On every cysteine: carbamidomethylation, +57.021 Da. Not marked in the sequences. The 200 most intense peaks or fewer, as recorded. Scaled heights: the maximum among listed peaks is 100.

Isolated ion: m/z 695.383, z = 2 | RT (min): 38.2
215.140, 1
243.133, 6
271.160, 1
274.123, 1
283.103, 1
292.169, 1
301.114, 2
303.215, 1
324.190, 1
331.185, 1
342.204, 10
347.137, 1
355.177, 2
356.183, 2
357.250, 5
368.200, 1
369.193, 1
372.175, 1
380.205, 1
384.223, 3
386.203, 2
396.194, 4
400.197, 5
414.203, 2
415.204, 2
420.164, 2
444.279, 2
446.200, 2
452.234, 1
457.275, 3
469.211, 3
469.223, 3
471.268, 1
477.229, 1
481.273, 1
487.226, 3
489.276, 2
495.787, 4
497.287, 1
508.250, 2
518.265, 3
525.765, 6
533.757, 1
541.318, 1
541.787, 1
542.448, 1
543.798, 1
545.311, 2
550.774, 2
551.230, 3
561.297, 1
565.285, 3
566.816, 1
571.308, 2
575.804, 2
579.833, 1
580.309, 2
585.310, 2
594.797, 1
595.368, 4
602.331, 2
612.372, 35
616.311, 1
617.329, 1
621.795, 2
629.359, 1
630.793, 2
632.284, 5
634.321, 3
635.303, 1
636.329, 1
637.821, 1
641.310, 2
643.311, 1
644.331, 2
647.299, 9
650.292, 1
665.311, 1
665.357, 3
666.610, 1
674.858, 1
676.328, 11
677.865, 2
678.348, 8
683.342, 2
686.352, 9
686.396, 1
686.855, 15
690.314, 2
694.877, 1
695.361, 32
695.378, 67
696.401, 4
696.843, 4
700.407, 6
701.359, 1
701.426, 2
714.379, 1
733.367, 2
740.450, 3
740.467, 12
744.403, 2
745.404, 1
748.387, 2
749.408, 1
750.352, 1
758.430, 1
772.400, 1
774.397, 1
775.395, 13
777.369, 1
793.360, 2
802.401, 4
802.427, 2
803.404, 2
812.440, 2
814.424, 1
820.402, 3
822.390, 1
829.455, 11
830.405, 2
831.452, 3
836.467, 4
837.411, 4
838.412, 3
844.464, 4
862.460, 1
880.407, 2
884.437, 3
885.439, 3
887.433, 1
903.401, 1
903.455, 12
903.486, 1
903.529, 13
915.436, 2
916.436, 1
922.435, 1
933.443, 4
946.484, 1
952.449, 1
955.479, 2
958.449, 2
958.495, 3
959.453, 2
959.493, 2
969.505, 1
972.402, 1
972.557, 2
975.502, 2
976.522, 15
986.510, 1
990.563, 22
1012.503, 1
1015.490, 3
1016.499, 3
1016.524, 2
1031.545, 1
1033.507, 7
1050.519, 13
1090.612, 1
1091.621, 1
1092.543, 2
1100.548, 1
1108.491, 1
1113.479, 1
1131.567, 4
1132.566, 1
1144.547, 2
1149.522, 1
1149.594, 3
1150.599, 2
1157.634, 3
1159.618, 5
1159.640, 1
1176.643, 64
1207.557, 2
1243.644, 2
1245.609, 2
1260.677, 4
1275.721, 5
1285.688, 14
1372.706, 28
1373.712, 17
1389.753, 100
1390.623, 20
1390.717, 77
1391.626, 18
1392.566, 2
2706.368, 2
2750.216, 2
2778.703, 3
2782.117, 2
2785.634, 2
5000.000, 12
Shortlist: {"NVWSYKPASPIK": 0.99}
Modifications: none; Chemical formula: C66H100N16O17; Matched intensity: 37%; Cleavages seen: 9 of 11; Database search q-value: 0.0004; Neutral mass: 1388.751 Da; Residues the ladder does not order: P7-A8, P10-I11
Ions assigned:
y3+	357.250
internal KPAS	384.223
b3+	400.197
y4+	444.279
b4-H2O+	469.223
b4+	487.226
y9++	495.787
b9-H2O++	508.250
y10-NH3++	580.309
y6+	612.372
y11-H2O++	629.359
b5-H2O+	632.284
b5+	650.292
parent++	695.378
y7+	740.467
y8+	903.529
b8+	946.484
y9-H2O+	972.557
y9+	990.563
b9-H2O+	1015.490
b9-H2O+ isotope	1016.499
b9+	1033.507
y10-NH3+	1159.618
y10+	1176.643
b11+	1243.644
y11+	1275.721
parent+	1389.753
Apparently also in the isolation window: ELVFQVEEDRK (2+, m/z 696.37): b2+ 243.133, y2+ 303.215, b3+ 342.204, b5+ 617.329, y5+ 676.328, y6+ 775.395, y7+ 903.455, y8+ 1050.519, y9+ 1149.594, b10+ 1245.609

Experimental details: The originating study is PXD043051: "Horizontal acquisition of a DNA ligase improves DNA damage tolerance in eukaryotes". Species sampled: Adineta vaga. Sample conditions: material: whole animal soluble protein extract. Digested with trypsin. These spectra were measured on timsTOF Pro.